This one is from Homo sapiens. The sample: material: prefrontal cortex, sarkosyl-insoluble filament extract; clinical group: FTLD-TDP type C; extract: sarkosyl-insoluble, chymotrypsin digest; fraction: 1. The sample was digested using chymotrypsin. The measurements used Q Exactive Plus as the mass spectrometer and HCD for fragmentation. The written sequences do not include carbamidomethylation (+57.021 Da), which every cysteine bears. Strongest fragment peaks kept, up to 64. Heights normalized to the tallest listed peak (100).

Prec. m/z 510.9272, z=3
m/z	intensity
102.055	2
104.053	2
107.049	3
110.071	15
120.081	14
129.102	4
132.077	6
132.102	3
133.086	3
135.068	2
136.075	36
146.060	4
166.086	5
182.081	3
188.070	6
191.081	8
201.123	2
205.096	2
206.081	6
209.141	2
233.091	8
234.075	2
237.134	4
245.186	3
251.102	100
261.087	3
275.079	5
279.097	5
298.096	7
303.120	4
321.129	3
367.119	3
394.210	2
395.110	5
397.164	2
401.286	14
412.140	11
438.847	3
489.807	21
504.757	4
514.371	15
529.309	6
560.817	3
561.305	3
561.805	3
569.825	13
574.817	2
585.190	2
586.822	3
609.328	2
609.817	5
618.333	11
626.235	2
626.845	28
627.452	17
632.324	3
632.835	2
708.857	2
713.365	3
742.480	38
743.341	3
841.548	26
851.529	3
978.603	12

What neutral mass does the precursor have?
(m/z − 1.00728) × 3 = 1529.760 Da.

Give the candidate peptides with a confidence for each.
DYNCHVDLIRLL (0.99)

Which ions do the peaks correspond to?
110.071 [immonium H] | 132.102 [y1] | 136.075 [immonium Y] | 209.141 [internal HV-CO] | 237.134 [internal HV] | 245.186 [y2] | 251.102 [a2] | 261.087 [b2-H2O] | 275.079 [internal NC] | 279.097 [b2] | 298.096 [internal CH] | 397.164 [internal CHV] | 401.286 [y3] | 412.140 [internal NCH] | 489.807 [y8^2] | 514.371 [y4] | 560.817 [y9-H2O^2] | 561.305 [y9-NH3^2] | 561.805 [y9-NH3^2 13C] | 569.825 [y9^2] | 618.333 [y10-NH3^2] | 626.845 [y10^2] | 627.452 [y5] | 742.480 [y6] | 841.548 [y7] | 978.603 [y8]

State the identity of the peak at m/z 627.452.
The peak at m/z 627.452 is the ion y5, which here means the last 5 residues (LIRLL), charge 1+.